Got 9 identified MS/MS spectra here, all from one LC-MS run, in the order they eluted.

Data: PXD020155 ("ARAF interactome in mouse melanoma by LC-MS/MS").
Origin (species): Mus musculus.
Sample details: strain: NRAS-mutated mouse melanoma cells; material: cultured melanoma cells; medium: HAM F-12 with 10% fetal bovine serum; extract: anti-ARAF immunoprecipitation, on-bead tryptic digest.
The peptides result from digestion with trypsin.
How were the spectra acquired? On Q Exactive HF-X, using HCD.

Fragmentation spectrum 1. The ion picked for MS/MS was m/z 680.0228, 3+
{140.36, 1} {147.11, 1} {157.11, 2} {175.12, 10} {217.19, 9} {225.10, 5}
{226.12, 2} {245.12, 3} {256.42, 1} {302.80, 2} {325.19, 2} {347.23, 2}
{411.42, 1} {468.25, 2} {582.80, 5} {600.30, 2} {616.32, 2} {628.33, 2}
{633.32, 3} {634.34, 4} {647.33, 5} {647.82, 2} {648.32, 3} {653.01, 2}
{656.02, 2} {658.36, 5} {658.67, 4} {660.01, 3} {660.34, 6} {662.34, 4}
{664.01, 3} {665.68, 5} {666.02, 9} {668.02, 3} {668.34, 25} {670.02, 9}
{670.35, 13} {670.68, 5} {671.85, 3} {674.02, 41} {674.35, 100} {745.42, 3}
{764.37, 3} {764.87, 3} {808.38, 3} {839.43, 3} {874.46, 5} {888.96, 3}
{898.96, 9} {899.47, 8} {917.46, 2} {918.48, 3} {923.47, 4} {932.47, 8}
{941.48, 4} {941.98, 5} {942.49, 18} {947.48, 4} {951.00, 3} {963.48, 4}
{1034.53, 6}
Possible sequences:
1. HSAVQRQGSGRESPSLVSR - very likely, 90%
Calculated monoisotopic mass: 2037.0464 Da
Mass error: +0.1 ppm
Backbone bonds with an ion: 8 of 18
Ions assigned:
ion	m/z
y1-H2O	157.11
y1	175.12
b2	225.10
y2-NH3	245.12
b11++	582.80
y12++	616.32
y18+++	634.34
b12++	647.33
b6-NH3	662.34
parent-H2O+++	674.02
parent-NH3+++	674.35
y7	745.42
b16++	839.43
y8	874.46
b17++	888.96
y17-NH3++	898.96
b18-H2O++	923.47
b18++	932.47
y18-NH3++	942.49
y18++	951.00

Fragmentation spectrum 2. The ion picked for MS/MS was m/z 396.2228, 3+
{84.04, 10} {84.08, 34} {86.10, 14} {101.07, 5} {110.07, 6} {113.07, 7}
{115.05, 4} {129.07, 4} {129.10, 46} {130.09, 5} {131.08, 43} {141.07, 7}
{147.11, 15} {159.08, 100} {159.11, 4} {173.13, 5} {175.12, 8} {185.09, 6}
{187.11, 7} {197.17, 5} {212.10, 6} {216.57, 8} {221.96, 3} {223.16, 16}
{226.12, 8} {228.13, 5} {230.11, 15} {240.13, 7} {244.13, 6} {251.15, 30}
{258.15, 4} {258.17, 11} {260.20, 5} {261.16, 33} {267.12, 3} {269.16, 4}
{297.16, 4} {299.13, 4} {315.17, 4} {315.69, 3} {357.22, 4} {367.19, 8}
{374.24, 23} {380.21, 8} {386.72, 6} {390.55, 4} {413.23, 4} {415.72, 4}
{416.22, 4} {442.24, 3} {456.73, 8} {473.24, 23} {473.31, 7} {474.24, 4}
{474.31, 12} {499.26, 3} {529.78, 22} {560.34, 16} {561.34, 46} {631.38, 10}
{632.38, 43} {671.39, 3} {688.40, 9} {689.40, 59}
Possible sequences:
1. KIADEDALRR - very likely, 90%
Calculated monoisotopic mass: 1185.6466 Da
Mass error: -0.0 ppm
Backbone bonds with an ion: 6 of 9
Ions assigned:
ion	m/z
Imm-E-H2O	84.04
Imm-K-NH3	84.08
Imm-L/I	86.10
y1	175.12
y4++	258.17
y5++	315.69
y6++	380.21
parent-NH3+++	390.55
y8++	473.24
y9++	529.78
Probable second peptide in the scan: TGASVLNK, 2+, precursor 395.23. Ions: y1 147.11, b2 159.08, b3 230.11, y2 261.16, y3 374.24, y4 473.31, y5 560.34, y6 631.38, y7 688.40

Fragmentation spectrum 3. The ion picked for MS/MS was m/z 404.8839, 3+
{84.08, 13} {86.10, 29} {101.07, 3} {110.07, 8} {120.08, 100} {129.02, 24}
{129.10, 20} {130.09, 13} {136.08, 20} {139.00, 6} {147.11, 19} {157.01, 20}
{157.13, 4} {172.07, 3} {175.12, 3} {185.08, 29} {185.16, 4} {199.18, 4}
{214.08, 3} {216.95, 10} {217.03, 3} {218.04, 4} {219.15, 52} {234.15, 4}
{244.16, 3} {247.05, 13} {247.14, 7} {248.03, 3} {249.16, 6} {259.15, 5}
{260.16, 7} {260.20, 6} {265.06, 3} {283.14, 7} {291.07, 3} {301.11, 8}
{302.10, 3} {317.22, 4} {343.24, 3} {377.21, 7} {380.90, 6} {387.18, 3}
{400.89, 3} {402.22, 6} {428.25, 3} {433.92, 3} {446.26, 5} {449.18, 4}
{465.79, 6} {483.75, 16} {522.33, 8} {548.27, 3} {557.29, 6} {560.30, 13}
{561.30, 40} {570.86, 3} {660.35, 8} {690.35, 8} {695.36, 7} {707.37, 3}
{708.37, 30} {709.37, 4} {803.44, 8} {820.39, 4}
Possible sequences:
1. VFYIDRNASK - near certain, 99%
Calculated monoisotopic mass: 1211.6299 Da
Mass error: -0.0 ppm
Backbone bonds with an ion: 6 of 9
Ions assigned:
ion	m/z
Imm-K-NH3	84.08
Imm-L/I	86.10
Imm-F	120.08
y1-H2O	129.10
y1-NH3	130.09
Imm-Y	136.08
y1	147.11
a2	219.15
y2	234.15
b2	247.14
y7++	402.22
y8++	483.75
y9-H2O++	548.27
y9++	557.29
y6	690.35
y7	803.44

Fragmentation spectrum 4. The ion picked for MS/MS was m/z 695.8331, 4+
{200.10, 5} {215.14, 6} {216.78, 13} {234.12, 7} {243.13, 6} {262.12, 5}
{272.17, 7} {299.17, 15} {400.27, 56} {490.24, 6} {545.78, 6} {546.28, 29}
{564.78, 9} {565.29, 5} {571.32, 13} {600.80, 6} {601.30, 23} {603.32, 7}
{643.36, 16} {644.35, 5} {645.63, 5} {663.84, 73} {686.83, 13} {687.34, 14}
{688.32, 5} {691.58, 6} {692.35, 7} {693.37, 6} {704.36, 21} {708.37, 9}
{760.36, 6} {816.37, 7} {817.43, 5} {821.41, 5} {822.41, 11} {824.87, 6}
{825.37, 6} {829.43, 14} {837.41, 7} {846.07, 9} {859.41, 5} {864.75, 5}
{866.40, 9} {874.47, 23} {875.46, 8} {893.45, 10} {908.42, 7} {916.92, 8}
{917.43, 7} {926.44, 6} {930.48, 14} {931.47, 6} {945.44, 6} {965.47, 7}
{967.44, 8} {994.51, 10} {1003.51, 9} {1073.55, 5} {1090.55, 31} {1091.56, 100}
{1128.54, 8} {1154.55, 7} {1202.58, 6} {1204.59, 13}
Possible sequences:
1. TSSGQRYFLNHNDQTTTWQDPRK - very likely, 90%
Calculated monoisotopic mass: 2779.3063 Da
Mass error: -1.1 ppm
Backbone bonds with an ion: 8 of 22
Ions assigned:
ion	m/z
y3	400.27
y5	643.36
y11++	688.32
parent-NH3++++	691.58
b14-NH3++	816.37
b14++	824.87
b14++ 13C	825.37
y6	829.43
y21+++	864.75
b15-H2O++	866.40
b16-H2O++	916.92
y7	930.48
b17-H2O++	967.44
b10	1154.55

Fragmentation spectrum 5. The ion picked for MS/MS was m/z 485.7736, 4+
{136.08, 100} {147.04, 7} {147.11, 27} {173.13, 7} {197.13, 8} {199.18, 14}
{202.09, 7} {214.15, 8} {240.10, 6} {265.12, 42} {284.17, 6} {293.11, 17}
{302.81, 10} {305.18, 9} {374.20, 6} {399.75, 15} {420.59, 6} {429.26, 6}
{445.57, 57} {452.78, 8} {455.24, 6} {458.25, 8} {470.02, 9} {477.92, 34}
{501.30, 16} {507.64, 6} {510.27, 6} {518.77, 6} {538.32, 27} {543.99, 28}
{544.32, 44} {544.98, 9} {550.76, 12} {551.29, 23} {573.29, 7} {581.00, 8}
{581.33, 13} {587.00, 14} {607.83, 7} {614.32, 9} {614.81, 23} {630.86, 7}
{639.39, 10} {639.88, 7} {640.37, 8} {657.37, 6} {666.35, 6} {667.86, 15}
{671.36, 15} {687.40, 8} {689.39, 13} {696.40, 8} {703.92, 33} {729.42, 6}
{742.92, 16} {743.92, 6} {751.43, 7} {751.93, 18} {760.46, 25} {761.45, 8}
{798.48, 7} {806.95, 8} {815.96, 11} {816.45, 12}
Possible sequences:
1. YEQIEEGAVRRLVIHK - very likely, 90%
Calculated monoisotopic mass: 1939.0639 Da
Mass error: +0.7 ppm
Backbone bonds with an ion: 6 of 15
Ions assigned:
ion	m/z
Imm-Y	136.08
y1	147.11
a2	265.12
y2	284.17
b2	293.11
y11++	639.39
y12++	703.92
y13++	760.46
y14-NH3++	815.96

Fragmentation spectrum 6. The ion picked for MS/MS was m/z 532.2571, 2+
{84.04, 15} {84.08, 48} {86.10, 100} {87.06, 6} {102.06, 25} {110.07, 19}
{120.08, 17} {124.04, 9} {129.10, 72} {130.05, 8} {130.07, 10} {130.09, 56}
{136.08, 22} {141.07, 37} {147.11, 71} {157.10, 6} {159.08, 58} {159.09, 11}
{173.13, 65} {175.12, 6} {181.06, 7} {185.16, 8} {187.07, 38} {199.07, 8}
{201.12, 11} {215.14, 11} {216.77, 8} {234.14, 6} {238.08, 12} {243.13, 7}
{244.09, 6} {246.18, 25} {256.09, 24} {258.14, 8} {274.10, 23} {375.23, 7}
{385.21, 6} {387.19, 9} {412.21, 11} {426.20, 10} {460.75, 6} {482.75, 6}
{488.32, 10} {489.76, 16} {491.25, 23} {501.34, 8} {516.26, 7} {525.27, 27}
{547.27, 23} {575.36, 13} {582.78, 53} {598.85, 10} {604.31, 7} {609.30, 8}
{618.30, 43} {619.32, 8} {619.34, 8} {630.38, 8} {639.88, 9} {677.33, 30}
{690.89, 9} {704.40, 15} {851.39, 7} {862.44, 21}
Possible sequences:
1. [Acetyl]-SSGLWSQEK - near certain, 99%
Calculated monoisotopic mass: 1062.4982 Da
Mass error: +1.4 ppm
Backbone bonds with an ion: 5 of 8
Ions assigned:
ion	m/z
Imm-E-H2O	84.04
Imm-K-NH3	84.08
Imm-L/I	86.10
a1	102.06
y1-H2O	129.10
b1	130.05
y1-NH3	130.09
y1	147.11
Imm-W	159.09
b2-H2O	199.07
b3-H2O	256.09
y2-H2O	258.14
b3	274.10
b4	387.19
y4	491.25
y5	677.33

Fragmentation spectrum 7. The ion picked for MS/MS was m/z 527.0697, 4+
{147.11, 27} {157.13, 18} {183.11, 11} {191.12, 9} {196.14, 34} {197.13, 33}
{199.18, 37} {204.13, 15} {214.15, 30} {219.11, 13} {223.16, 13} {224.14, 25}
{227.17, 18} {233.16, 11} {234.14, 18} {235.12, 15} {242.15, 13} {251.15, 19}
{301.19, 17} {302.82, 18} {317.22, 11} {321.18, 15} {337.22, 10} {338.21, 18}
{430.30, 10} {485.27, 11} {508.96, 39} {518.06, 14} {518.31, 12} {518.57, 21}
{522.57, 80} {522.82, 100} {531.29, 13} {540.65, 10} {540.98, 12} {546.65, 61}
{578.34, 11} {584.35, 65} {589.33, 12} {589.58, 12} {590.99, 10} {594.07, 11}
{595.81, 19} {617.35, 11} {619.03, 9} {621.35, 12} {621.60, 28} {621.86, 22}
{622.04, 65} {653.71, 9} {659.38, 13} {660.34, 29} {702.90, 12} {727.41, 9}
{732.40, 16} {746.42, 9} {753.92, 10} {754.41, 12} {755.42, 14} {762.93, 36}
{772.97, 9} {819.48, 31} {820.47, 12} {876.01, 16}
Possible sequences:
1. QLLLIAGLTRERGLLHSSK - very likely, 90%
Calculated monoisotopic mass: 2104.2481 Da
Mass error: +0.8 ppm
Backbone bonds with an ion: 8 of 18
Ions assigned:
ion	m/z
y1	147.11
internal-LL-CO	199.18
a2	214.15
internal-LH-CO	223.16
b2-H2O	224.14
internal-LL	227.17
y2	234.14
b2	242.15
internal-LH	251.15
y3	321.18
b3-H2O	337.22
b3-NH3	338.21
y13+++	485.27
y14+++	508.96
parent-H2O++++	522.57
parent-NH3++++	522.82
y15+++	546.65
y16+++	584.35
y17+++	622.04
y13++	727.41
y14-H2O++	753.92
y14-NH3++	754.41
y14++	762.93
y15++	819.48
y16++	876.01

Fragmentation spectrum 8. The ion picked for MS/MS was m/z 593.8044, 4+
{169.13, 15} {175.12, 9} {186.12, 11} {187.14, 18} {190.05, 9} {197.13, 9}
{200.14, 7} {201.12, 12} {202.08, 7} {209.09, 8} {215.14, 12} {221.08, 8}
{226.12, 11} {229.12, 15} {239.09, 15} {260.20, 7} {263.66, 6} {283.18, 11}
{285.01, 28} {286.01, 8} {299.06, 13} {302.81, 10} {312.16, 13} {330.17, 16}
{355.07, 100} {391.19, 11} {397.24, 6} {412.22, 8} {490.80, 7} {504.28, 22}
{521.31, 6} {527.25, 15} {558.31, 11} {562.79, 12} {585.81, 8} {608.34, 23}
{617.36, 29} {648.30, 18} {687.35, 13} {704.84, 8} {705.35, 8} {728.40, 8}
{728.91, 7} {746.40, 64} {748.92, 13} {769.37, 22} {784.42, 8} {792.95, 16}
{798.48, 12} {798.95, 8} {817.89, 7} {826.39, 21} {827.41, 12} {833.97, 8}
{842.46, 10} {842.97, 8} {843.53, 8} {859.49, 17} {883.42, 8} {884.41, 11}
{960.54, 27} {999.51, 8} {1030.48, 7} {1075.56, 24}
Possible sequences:
1. INRSMQNWHQLENLSNFIK - very likely, 90%
Calculated monoisotopic mass: 2371.1855 Da
Mass error: +1.2 ppm
Backbone bonds with an ion: 8 of 18
Ions assigned:
ion	m/z
a2	200.14
y2	260.20
y4-NH3	504.28
y4	521.31
y5	608.34
b10++	648.30
b11++	704.84
b12++	769.37
b13-NH3++	817.89
b13++	826.39
b8	1030.48

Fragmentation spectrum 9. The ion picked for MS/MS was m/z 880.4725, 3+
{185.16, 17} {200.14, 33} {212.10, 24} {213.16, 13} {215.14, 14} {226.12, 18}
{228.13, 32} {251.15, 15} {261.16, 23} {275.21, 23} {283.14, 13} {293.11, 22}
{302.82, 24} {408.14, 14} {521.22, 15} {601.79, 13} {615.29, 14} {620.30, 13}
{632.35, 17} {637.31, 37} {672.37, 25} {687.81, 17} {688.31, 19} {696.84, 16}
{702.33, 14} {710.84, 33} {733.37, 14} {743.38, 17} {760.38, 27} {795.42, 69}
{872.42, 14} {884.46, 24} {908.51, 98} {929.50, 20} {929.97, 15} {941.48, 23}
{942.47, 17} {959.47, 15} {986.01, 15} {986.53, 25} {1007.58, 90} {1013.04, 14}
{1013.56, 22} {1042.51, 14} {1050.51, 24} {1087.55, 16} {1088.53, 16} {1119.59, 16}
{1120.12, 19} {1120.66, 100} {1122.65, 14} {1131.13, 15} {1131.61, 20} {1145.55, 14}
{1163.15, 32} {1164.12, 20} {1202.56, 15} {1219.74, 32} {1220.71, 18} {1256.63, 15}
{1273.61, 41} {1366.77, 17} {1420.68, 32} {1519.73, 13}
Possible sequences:
1. GAWSNVLRGM[Oxidation]GGAFVLVLYDEIKK - near certain, 99%
Calculated monoisotopic mass: 2638.3941 Da
Mass error: +0.6 ppm
Backbone bonds with an ion: 13 of 23
Ions assigned:
ion	m/z
internal-VL-CO	185.16
internal-VL	213.16
y2	275.21
internal-YDE	408.14
internal-LYDE	521.22
b12++	601.79
b6	615.29
y5	632.35
b13++	637.31
b14-NH3++	702.33
b14++	710.84
b15++	760.38
y6	795.42
y7	908.51
y8	1007.58
b10	1088.53
y9	1120.66
b11	1145.55
y21++	1163.15
b12	1202.56
y10	1219.74
b13	1273.61
b14	1420.68